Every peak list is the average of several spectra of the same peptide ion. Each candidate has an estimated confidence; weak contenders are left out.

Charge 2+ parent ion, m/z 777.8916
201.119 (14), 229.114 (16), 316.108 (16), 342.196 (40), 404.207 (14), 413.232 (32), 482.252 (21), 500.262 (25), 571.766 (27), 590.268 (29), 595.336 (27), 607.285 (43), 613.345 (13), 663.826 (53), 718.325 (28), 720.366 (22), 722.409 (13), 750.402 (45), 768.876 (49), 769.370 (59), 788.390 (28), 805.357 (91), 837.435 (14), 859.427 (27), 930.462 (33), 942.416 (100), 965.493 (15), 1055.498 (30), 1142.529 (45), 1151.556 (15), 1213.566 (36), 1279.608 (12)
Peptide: DLLASLHSQGEQEK, 99%
Formula: C65H107N19O25; Monoisotopic mass: 1553.7686 Da
Peak identities: 942.416 is y8; 805.357 is y7; 769.370 is precursor-NH3^2; 663.826 is y12^2; 768.876 is precursor-H2O^2; 750.402 is b7; 1142.529 is y10; 607.285 is y11^2; 342.196 is b3; 1213.566 is y11; 413.232 is b4; 1055.498 is y9; 590.268 is y5; 718.325 is y6; 571.766 is y10^2; 595.336 is b6-H2O; 500.262 is b5; 720.366 is y13^2; 482.252 is b5-H2O; 229.114 is b2; 965.493 is b9; 1151.556 is b11; 837.435 is b8; 404.207 is y3; 201.119 is a2; 722.409 is a7; 613.345 is b6; 1279.608 is b12

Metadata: Sample organism: Zea mays. Fragmentation technique: CID.